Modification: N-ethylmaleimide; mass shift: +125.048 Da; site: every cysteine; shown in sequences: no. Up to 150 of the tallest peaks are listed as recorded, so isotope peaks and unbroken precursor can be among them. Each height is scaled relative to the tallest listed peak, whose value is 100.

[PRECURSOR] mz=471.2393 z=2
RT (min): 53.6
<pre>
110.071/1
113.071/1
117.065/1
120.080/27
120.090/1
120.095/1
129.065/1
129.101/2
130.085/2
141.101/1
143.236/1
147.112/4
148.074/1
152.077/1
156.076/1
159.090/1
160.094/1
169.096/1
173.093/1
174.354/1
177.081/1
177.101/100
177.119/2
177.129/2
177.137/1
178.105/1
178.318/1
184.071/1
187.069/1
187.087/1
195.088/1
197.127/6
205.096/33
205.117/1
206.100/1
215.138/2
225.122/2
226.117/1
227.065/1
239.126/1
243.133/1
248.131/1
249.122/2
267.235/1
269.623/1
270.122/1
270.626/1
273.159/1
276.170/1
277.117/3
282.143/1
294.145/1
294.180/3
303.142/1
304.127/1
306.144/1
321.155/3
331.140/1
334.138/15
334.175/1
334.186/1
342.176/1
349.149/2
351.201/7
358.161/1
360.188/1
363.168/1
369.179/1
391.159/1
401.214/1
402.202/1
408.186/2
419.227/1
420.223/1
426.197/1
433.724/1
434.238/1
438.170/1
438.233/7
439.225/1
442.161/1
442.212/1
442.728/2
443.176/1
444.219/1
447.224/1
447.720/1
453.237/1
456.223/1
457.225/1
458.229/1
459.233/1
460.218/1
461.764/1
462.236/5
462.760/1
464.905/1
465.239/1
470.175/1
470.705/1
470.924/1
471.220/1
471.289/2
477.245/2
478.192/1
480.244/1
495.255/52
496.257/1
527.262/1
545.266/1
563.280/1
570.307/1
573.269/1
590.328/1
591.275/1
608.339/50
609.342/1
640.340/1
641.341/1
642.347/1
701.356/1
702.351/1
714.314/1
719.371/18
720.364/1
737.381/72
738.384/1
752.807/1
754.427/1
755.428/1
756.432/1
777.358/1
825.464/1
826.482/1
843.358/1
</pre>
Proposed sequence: GFEIGSGFK
Certainty: 0.99
Could also be: nothing close
PTMs: none
Chemical formula: C44H64N10O13
Precursor mass error: -1.5 ppm
Intensity explained: 89%
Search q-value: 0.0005
Residues the ladder does not order: none
Peak identities: 120.080 imm F, 129.101 y1-H2O, 130.085 y1-NH3, 147.112 y1, 177.101 a2, 187.087 b2-H2O, 205.096 b2, 206.100 b2 iso1, 215.138 int(EI-CO), 225.122 int(EI-H2O), 239.126 y5-H2O(2+), 243.133 int(EI), 248.131 y5(2+), 249.122 int(FE-CO), 276.170 y2-H2O, 277.117 int(FE), 294.180 y2, 306.144 a3, 334.138 b3, 334.175 y3-NH3, 349.149 int(GSGF), 351.201 y3, 360.188 y7-H2O(2+), 419.227 a4, 420.223 y4-H2O, 433.724 y8-H2O(2+), 438.233 y4, 442.728 y8(2+), 447.224 b4, 462.236 prec-H2O(2+), 477.245 y5-H2O, 495.255 y5, 496.257 y5 iso1, 563.280 a6, 573.269 b6-H2O, 590.328 y6-H2O, 591.275 b6, 608.339 y6, 609.342 y6 iso1, 719.371 y7-H2O, 737.381 y7, 738.384 y7 iso1, 777.358 b8-H2O

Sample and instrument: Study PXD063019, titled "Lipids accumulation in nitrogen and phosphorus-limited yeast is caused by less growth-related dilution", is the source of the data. Organisms in this study: Yarrowia lipolytica and Rhodotorula toruloides. Conditions of this sample: strain: IFO0880; material: cells; method: label-free data-dependent acquisition, Orbitrap Fusion Lumos. Enzymatic digestion was performed using trypsin. Fragmentation by HCD.